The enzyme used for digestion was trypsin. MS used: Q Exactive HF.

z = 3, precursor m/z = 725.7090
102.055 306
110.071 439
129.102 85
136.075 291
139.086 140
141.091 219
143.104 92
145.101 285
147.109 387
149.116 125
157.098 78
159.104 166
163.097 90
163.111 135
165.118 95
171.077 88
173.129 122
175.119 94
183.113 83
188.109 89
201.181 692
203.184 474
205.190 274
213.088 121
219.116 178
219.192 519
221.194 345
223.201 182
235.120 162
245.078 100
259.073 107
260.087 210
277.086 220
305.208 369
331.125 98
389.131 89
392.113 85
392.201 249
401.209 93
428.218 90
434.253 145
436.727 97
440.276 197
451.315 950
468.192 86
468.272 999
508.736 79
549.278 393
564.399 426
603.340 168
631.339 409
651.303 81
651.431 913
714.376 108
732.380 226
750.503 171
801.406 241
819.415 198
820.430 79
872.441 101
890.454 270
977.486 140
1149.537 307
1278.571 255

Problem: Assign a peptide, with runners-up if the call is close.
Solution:
* [+304.2054]-YYTSASGDEM[+15.9949]VSLK[+304.2054] (confidence 99%)

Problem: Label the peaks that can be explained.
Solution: {"immonium E": 102.055, "immonium Y": 136.075, "internal-EM[+15.9949]-H2O": 259.073, "internal-SGD": 260.087, "internal-EM[+15.9949]": 277.086, "internal-ASGD": 331.125, "internal-SGDE": 389.131, "internal-DEM[+15.9949]": 392.113, "a1": 440.276, "y1": 451.315, "b1": 468.272, "y2": 564.399, "a2": 603.340, "b2": 631.339, "y3": 651.431, "b3-H2O": 714.376, "b3": 732.380, "y4": 750.503, "b4-H2O": 801.406, "b4": 819.415, "b5-H2O": 872.441, "b5": 890.454, "b6": 977.486, "b8": 1149.537, "b9": 1278.571}

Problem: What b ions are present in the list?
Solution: b1, b2, b3, b4, b5, b6, b8 and b9.

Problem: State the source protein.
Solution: Heat shock protein 90 alpha family class A member 1 (HSP90AA1, A0A452FMZ7), residues 466 to 479 (shared; other genes: 1).